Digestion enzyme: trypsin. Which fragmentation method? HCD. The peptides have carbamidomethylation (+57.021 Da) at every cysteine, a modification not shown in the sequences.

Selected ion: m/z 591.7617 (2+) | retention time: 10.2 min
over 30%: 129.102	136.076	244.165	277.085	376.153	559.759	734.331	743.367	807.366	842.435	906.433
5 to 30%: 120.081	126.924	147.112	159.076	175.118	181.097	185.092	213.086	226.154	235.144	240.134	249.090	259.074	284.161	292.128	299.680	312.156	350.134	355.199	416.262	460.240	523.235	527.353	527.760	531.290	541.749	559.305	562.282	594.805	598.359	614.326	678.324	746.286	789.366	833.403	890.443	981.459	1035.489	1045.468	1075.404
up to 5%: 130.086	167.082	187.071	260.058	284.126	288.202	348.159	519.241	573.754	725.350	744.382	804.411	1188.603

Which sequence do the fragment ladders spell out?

The precursor's neutral mass is 1181.509 Da, given m/z 591.7617 and charge 2+.

We read the y series from the C-terminus, starting from water plus a proton (19.018):
y1 175.118: +156.100 = R
y2 288.202: +113.084 = L/I
y3 416.262: +128.060 = Q
y4 531.290: +115.028 = D
y5 678.324: +147.034 = M(+15.99)
y6 807.366: +129.042 = E
y7 906.433: +99.067 = V
Delta mass, final y ion to intact peptide (MH+): 276.08 = possibly E + M(+15.99)

The b ions, taken from the N-terminus, build up from a proton (1.007):
b2 277.085: +276.078 = possibly E + M(+15.99)
b3 376.153: +99.068 = V

So far the sequence reads {276.078}VEM[+15.9949]DQLR, with masses in place of the unread parts. Mass does not tell L from I, so L stands for either.

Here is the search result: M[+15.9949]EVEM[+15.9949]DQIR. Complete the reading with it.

Gap 276.078 -> M[+15.9949]E (276.078)
Peptide mass: 1181.506 Da (calculated).

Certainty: secure
Labelled peaks:
y6 807.37
y6-CH4SO 743.37
b2 277.09
y7 906.43
b3 376.15
y7-CH4SO 842.44
precursor-CH4SO++ 559.76
a2 249.09
y5 678.32
y1 175.12
b2-H2O 259.07
y4 531.29
y3 416.26
b3-CH4SO 312.16
b2-CH4SO 213.09
y5-CH4SO 614.33
y2 288.20
a3 348.16